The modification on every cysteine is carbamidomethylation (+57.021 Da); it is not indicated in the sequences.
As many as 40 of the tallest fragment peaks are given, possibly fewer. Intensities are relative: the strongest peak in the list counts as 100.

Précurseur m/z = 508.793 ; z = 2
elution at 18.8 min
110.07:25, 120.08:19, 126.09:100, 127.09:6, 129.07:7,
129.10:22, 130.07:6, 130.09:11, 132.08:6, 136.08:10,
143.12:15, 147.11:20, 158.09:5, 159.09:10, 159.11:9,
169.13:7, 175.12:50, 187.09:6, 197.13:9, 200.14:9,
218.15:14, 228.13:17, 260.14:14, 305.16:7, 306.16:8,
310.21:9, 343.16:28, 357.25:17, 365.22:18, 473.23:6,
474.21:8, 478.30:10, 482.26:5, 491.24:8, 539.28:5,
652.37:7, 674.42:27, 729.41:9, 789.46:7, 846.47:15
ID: K(+42.01)GDPVLFAK
Estimated confidence: firm
Chemical formula: C48H77N11O13; Matched intensity: 59%; Cleavages seen: 7 of 8; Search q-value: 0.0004; Species: Streptomyces coelicolor
Annotation:
y1+ 147.11
y2+ 218.15
y3+ 365.22
y4+ 478.30
y6+ 674.42
y8+ 846.47
b2+ 228.13
b3+ 343.16
b5+ 539.28
b6+ 652.37
y1-H2O+ 129.10
y1-NH3+ 130.09
a1+ 143.12
a2+ 200.14
internal-PVL 310.21
Imm-F 120.08
Imm-K(ac)-NH3 126.09

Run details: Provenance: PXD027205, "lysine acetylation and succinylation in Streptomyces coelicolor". Sample origin: Streptomyces coelicolor. Protein digestion was performed with trypsin. Which instrument and fragmentation? Q Exactive HF-X and HCD.